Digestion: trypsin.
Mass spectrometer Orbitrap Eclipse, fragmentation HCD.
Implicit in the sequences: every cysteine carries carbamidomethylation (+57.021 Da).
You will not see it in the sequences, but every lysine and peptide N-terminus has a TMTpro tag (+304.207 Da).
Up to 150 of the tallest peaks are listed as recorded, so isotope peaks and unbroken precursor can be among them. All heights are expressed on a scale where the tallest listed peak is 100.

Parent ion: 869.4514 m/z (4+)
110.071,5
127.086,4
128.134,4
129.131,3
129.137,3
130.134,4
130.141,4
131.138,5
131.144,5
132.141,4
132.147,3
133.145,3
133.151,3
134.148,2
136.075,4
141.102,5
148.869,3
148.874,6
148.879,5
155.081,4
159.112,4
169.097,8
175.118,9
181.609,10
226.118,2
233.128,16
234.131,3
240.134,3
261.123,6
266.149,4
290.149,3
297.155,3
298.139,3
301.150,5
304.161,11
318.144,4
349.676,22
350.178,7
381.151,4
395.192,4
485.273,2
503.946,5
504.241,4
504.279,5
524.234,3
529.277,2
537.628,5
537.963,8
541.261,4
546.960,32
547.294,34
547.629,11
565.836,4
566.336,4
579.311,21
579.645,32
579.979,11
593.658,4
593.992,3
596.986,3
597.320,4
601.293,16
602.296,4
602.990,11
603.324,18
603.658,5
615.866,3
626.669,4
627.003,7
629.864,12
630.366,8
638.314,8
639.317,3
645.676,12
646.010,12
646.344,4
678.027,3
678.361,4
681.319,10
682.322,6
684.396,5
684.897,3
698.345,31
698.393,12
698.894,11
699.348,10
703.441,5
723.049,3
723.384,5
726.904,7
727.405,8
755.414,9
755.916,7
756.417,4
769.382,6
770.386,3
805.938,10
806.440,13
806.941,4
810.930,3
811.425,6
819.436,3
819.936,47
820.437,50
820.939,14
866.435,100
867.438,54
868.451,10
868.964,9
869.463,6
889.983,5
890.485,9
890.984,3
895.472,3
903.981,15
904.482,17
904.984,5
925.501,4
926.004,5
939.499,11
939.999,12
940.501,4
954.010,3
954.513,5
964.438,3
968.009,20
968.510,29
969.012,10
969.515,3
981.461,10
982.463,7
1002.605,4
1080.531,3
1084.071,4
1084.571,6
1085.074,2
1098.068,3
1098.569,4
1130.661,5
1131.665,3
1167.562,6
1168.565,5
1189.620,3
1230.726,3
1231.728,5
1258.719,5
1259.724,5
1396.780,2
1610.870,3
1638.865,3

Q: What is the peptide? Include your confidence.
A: RLEWLQQHGGEPAAGPYLSVDPAPPAEER
ID confidence: confident
Other possibilities: none

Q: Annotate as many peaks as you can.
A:
  175.118 y1+
  304.161 y2+
  504.241 y4+
  601.293 y5+
  301.150 y5++
  698.345 y6+
  349.676 y6++
  769.382 y7+
  866.435 y8+
  981.461 y9+
  1080.531 y10+
  1167.562 y11+
  703.441 b3+
  1002.605 b5+
  1130.661 b6+
  565.836 b6++
  1258.719 b7+
  629.864 b7++
  698.393 b8++
  726.904 b9++
  755.414 b10++
  503.946 b10+++
  1638.865 b11+
  819.936 b11++
  546.960 b11+++
  579.311 b12+++
  903.981 b13++
  602.990 b13+++
  939.499 b14++
  626.669 b14+++
  968.009 b15++
  645.676 b15+++
  678.027 b16+++
  1098.068 b17++
  681.319 y6-NH3+
  964.438 y9-NH3+
  810.930 b11-H2O++
  811.425 b11-NH3++
  895.472 b13-NH3++
  1189.620 b19-NH3++
  1230.726 a7+
  1610.870 a11+
  127.086 int. GP-CO
  141.102 int. PA-CO
  155.081 int. GP
  169.097 int. PA
  226.118 int. AGP
  233.128 int. PY-CO
  240.134 int. PAA
  261.123 int. PY
  266.149 int. PAP
  297.155 int. PAAG
  298.139 int. EPA
  318.144 int. GPY
  381.151 int. HGGE
  395.192 int. PPAE
  524.234 int. PPAEE
  110.071 imm(H)
  136.075 imm(Y)
  128.134 tag reporter
  129.131 tag reporter
  129.137 tag reporter
  130.134 tag reporter
  130.141 tag reporter
  131.138 tag reporter
  131.144 tag reporter
  132.141 tag reporter
  132.147 tag reporter
  133.145 tag reporter
  133.151 tag reporter
  134.148 tag reporter
  234.131 int. PY-CO 13C
  350.178 y6++ 13C
  504.279 b10+++ 13C
  547.294 b11+++ 13C
  547.629 b11+++ 13C2
  566.336 b6++ 13C
  579.645 b12+++ 13C
  579.979 b12+++ 13C2
  602.296 y5+ 13C
  603.324 b13+++ 13C
  603.658 b13+++ 13C2
  627.003 b14+++ 13C
  630.366 b7++ 13C
  646.010 b15+++ 13C
  646.344 b15+++ 13C2
  678.361 b16+++ 13C
  682.322 y6-NH3+ 13C
  698.894 b8++ 13C
  699.348 y6+ 13C
  727.405 b9++ 13C
  755.916 b10++ 13C
  756.417 b10++ 13C2
  770.386 y7+ 13C
  820.437 b11++ 13C
  820.939 b11++ 13C2
  867.438 y8+ 13C
  904.482 b13++ 13C
  904.984 b13++ 13C2
  939.999 b14++ 13C
  940.501 b14++ 13C2
  968.510 b15++ 13C
  969.012 b15++ 13C2
  969.515 b15++ 13C3
  982.463 y9+ 13C
  1098.569 b17++ 13C
  1131.665 b6+ 13C
  1168.565 y11+ 13C
  1231.728 a7+ 13C
  1259.724 b7+ 13C

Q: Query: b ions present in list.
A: b3, b5, b6, b7, b8, b9, b10, b11, b12, b13, b14, b15, b16 and b17.

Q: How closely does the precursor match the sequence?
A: Against the calculated m/z of 869.4486, the error is +3.2 ppm.